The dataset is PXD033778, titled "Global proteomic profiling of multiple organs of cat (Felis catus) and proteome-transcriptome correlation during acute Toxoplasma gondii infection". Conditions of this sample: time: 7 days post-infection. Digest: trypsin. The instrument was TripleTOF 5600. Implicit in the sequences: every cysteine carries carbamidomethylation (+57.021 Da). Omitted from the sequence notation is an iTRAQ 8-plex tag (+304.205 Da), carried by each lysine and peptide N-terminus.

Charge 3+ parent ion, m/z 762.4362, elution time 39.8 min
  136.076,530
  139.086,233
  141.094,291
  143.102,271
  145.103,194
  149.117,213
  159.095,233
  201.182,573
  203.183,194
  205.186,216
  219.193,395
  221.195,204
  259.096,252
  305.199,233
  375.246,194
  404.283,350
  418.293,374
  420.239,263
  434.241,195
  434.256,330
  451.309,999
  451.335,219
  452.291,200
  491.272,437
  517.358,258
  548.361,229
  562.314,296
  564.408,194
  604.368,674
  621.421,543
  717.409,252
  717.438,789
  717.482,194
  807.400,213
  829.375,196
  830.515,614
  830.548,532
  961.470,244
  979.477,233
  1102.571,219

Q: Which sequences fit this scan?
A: EGLLLYNTENNVGLK
Reliability: 0.99

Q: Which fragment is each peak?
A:
m/z 451.31: y1
m/z 717.44: b4
m/z 604.37: b3
m/z 830.52: b5
m/z 621.42: y3
m/z 136.08: immonium Y
m/z 491.27: b2
m/z 434.26: b1
m/z 564.41: y2

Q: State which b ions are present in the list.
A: b1, b2, b3, b4 and b5.